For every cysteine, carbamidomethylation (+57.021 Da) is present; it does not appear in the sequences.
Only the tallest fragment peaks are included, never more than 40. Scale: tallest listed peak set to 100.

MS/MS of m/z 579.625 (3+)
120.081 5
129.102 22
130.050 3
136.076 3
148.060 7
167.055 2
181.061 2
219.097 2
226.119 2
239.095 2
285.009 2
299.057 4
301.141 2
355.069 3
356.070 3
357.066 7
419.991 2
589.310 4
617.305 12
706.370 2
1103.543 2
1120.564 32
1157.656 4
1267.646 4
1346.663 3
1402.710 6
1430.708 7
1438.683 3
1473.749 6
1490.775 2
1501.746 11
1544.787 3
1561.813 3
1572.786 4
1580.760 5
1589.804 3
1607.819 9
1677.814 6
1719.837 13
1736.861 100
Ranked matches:
1) RSFPEHRARFYAAE (prob. 90%)
Elemental formula: C78H113N25O21 | Matched intensity: 66% | Species: Homo sapiens | Precursor neutral mass: 1735.853 Da
Explained peaks:
- imm F, 120.081
- y1-H2O, 130.050
- imm Y, 136.076
- y1, 148.060
- y2, 219.097
- a5, 589.310
- b5, 617.305
- y9-NH3, 1103.543
- y9, 1120.564
- b10-NH3, 1267.646
- y11, 1346.663
- b11-NH3, 1430.708
- b12-NH3, 1501.746
- a13, 1561.813
- b13-NH3, 1572.786
- y13, 1580.760
- b13, 1589.804
- prec, 1736.861

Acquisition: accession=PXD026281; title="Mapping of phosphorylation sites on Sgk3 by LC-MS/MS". Sample: Homo sapiens. Conditions of this sample: strain: HEK 293T cells (expression host); material: purified recombinant Sgk3 protein; extract: GluC digest. Digest: Glu-C. Analysis was carried out on Q Exactive. Where isotope peaks gave a fragment's charge, it was converted to its singly charged m/z.